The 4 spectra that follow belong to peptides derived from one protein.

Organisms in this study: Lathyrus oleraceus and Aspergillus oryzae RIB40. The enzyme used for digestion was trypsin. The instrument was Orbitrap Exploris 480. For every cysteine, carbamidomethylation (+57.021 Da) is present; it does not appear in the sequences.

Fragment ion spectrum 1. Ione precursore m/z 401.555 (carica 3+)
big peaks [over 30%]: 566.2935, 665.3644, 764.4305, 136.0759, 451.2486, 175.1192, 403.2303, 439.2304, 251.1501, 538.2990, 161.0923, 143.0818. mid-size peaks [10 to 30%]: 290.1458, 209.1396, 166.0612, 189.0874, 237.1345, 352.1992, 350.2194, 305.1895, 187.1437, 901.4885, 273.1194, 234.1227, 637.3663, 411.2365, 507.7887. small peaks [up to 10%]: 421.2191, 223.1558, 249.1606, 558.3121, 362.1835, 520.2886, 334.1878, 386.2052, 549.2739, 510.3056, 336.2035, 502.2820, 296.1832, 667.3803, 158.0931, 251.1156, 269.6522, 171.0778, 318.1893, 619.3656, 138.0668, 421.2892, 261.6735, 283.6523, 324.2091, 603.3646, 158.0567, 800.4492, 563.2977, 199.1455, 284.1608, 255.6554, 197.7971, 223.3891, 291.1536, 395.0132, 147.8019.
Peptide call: STIHVVYLDR (prob. 99%)
Explained peaks: imm. Y (136.0759) | y1-NH3 (158.0931) | a2 (161.0923) | b2-H2O (171.0778) | y1 (175.1192) | b2 (189.0874) | internal-VV (199.1455) | internal-HV-CO (209.1396) | internal-IH-CO (223.1558) | internal-HV (237.1345) | internal-IH (251.1501) | b5^2+ (269.6522) | y2-NH3 (273.1194) | y4^2+ (283.6523) | b3-H2O (284.1608) | y2 (290.1458) | internal-TIH-H2O (334.1878) | internal-HVV (336.2035) | internal-IHV (350.2194) | internal-TIH (352.1992) | y3-NH3 (386.2052) | y3 (403.2303) | a4 (411.2365) | b4-H2O (421.2191) | b4 (439.2304) | y7^2+ (451.2486) | y8^2+ (507.7887) | a5 (510.3056) | b5-H2O (520.2886) | b5 (538.2990) | y9^2+ (558.3121) | y4 (566.2935) | b6 (637.3663) | y5 (665.3644) | y6 (764.4305) | y7 (901.4885)

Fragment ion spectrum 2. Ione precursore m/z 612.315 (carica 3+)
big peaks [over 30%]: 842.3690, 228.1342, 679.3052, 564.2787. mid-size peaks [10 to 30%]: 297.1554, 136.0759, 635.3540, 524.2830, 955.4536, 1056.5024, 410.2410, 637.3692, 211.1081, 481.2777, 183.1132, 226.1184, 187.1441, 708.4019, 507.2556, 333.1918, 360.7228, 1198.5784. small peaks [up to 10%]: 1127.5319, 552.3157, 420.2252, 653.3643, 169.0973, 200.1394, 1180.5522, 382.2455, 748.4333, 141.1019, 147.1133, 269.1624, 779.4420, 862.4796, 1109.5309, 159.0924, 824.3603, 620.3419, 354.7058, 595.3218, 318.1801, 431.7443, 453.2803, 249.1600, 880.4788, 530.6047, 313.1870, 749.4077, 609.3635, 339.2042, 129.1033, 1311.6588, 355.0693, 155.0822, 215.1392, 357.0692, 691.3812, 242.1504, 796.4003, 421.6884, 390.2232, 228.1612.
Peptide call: LNPAGAIAATIYDGSSWK (prob. 99%)
Explained peaks: y1-H2O (129.1033) | imm. Y (136.0759) | internal-PA-CO (141.1019) | y1 (147.1133) | imm. W (159.0924) | internal-PA (169.0973) | internal-TI-CO (187.1441) | a2 (200.1394) | b2-NH3 (211.1081) | internal-TI (215.1392) | internal-PAG (226.1184) | b2 (228.1342) | internal-GAI (242.1504) | internal-PAGA (297.1554) | internal-AGAI (313.1870) | y2 (333.1918) | internal-PAGAI (410.2410) | y3 (420.2252) | y7^2+ (421.6884) | internal-PAGAIA (481.2777) | y4 (507.2556) | b6 (524.2830) | y5 (564.2787) | b7-NH3 (620.3419) | b7 (637.3692) | y6 (679.3052) | b8-NH3 (691.3812) | b8 (708.4019) | b9 (779.4420) | y7-H2O (824.3603) | y7 (842.3690) | b10-H2O (862.4796) | y8 (955.4536) | y9 (1056.5024) | y10-H2O (1109.5309) | y10 (1127.5319) | y11 (1198.5784) | y12 (1311.6588)

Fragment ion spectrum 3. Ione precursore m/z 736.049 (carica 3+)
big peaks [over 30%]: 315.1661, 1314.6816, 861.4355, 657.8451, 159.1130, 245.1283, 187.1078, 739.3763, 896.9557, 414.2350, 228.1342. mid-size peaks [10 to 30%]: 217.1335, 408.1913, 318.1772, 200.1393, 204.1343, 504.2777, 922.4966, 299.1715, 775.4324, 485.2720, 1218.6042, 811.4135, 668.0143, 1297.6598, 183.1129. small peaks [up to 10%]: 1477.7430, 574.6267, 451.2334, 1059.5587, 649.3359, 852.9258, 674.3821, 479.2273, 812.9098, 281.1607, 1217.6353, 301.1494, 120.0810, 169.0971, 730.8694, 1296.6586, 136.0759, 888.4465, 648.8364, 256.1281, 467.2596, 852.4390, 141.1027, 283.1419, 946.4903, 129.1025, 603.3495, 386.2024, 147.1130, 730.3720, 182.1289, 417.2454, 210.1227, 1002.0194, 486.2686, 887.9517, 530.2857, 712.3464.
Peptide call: SVQVAPFYPGTHFTAVSVNGK (prob. 99%)
Explained peaks: imm. F (120.0810) | y1-H2O (129.1025) | imm. Y (136.0759) | y1 (147.1130) | a2 (159.1130) | b2-H2O (169.0971) | b2 (187.1078) | internal-VQ-CO (200.1393) | y2 (204.1343) | internal-PF-CO (217.1335) | internal-VQ (228.1342) | internal-PF (245.1283) | internal-PGT (256.1281) | internal-QVA (299.1715) | y3-NH3 (301.1494) | b3 (315.1661) | y3 (318.1772) | internal-PFY (408.1913) | b4 (414.2350) | y4 (417.2454) | b5-H2O (467.2596) | internal-APFY (479.2273) | b5 (485.2720) | y5-H2O (486.2686) | y5 (504.2777) | y10^2+ (530.2857) | y6 (603.3495) | y13-H2O^2+ (648.8364) | y13-NH3^2+ (649.3359) | y13^2+ (657.8451) | y7 (674.3821) | precursor-NH3^3+ (730.3720) | y14-NH3^2+ (730.8694) | y14^2+ (739.3763) | y8 (775.4324) | y15^2+ (812.9098) | y16-H2O^2+ (852.4390) | y16-NH3^2+ (852.9258) | y16^2+ (861.4355) | y17-H2O^2+ (887.9517) | y17-NH3^2+ (888.4465) | y17^2+ (896.9557) | y9 (922.4966) | y18^2+ (946.4903) | y10 (1059.5587) | y12 (1217.6353) | y13-H2O (1296.6586) | y13-NH3 (1297.6598) | y13 (1314.6816) | y14 (1477.7430)

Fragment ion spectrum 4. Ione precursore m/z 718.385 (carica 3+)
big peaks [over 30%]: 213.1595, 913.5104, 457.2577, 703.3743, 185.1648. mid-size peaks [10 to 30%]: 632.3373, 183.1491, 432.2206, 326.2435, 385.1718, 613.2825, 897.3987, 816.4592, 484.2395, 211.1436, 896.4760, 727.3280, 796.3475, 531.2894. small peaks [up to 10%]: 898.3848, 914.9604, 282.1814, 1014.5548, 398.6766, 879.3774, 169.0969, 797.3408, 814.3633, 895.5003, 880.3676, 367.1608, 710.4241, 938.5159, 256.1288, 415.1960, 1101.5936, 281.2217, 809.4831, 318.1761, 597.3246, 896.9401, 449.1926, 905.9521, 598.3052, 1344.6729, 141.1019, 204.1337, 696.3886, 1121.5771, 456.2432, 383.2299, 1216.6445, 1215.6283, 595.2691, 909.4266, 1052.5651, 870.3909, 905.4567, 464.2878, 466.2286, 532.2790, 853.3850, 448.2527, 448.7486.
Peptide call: VLIPASEVENSTPLATVNNGK (prob. 99%)
Explained peaks: internal-PA-CO (141.1019) | internal-PA (169.0969) | internal-IP-CO (183.1491) | a2 (185.1648) | y2 (204.1337) | internal-IP (211.1436) | b2 (213.1595) | internal-PAS (256.1288) | internal-IPA (282.1814) | y3 (318.1761) | b3 (326.2435) | internal-TPLA (383.2299) | internal-PASE (385.1718) | y4-NH3 (415.1960) | y4 (432.2206) | y9-H2O^2+ (448.2527) | y9-NH3^2+ (448.7486) | y9^2+ (457.2577) | internal-PASEV (484.2395) | y5 (531.2894) | internal-PASEVE (613.2825) | y6 (632.3373) | y7 (703.3743) | b8 (809.4831) | y8 (816.4592) | y9-H2O (895.5003) | y9-NH3 (896.4760) | y18-H2O^2+ (905.4567) | y18-NH3^2+ (905.9521) | y9 (913.5104) | b9 (938.5159) | y10 (1014.5548) | b10 (1052.5651) | y11 (1101.5936) | b11-H2O (1121.5771) | y12 (1215.6283) | y13 (1344.6729)

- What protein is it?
  SspA (sspA, C5H8J4, Aspergillus oryzae).

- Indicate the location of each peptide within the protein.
  STIHVVYLDR (73-82), VLIPASEVENSTPLATVNNGK (210-230), SVQVAPFYPGTHFTAVSVNGK (252-272), LNPAGAIAATIYDGSSWK (280-297).

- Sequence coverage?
  Coverage by residue: 70 of 305 (23%).